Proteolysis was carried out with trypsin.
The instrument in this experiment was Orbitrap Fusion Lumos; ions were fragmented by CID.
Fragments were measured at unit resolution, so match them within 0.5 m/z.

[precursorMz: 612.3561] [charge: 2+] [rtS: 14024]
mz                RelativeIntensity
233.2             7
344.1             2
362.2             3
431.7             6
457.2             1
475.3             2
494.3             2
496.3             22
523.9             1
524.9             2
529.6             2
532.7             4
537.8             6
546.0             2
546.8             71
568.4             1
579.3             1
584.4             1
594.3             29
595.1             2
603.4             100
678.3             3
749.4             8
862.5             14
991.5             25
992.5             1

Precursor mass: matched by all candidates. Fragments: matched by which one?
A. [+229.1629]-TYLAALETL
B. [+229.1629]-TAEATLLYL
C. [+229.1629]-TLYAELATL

A: [+229.1629]-TYLAALETL. Matched b and y ion counts: 9 for A, 0 for B and 4 for C.

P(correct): 99%
Ions assigned:
603.4	p-H2O(2+)
991.5	b7
862.5	b6
749.4	b5
233.2	y2
362.2	y3
678.3	b4
475.3	y4
344.1	y3-H2O
494.3	b2
457.2	y4-H2O
992.5	b7 13C
579.3	a3